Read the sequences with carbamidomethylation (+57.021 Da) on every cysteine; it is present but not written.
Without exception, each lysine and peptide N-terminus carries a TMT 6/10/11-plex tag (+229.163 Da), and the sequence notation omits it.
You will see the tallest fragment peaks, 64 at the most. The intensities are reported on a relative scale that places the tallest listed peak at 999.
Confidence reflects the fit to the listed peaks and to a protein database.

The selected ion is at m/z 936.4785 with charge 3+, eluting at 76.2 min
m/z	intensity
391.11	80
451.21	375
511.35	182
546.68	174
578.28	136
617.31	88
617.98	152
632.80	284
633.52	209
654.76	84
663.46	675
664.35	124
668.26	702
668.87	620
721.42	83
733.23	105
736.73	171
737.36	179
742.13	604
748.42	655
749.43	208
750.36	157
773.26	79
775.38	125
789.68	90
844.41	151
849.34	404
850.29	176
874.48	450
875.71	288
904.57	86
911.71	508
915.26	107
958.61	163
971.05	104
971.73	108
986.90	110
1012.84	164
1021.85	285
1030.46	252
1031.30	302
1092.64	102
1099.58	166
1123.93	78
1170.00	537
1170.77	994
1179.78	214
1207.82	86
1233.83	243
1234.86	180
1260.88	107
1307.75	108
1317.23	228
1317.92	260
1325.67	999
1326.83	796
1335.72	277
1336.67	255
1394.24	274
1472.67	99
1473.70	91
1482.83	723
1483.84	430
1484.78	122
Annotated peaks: 451.21: y3; 663.46: y11++; 668.26: b11++; 736.73: y12++; 742.13: b12++; 748.42: y6; 749.43: y6 M+1; 775.38: b5; 849.34: y7; 850.29: y7 M+1; 874.48: b6; 958.61: y17-H2O++; 971.05: b16-H2O++; 1030.46: b17++; 1092.64: b8; 1099.58: y9; 1317.23: b22++; 1325.67: y11; 1326.83: y11 M+1; 1335.72: b11; 1336.67: b11 M+1; 1472.67: y12; 1473.70: y12 M+1; 1482.83: b12; 1483.84: b12 M+1
Match: TSLLMVFADGAFPESYTPTVFER - confident, 99%
Calculated monoisotopic mass: 2806.4091 Da; Mass error: +1.6 ppm; Share of listed intensity explained: 53%; Cleavages seen: 10 of 22; Order taken from the database: T1-M5, F7-A8, D9-A11, P13-E14, S15-Y16, P18-V20, F21-E22

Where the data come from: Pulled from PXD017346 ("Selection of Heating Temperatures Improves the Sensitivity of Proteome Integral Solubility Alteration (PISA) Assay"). The analysed material came from Homo sapiens. Recorded for this sample: material: cell line lysate. For digestion, trypsin was used. Instrument used: Orbitrap Fusion. Fragmentation used: CID. Fragment masses are of low resolution, good to about 0.5 m/z.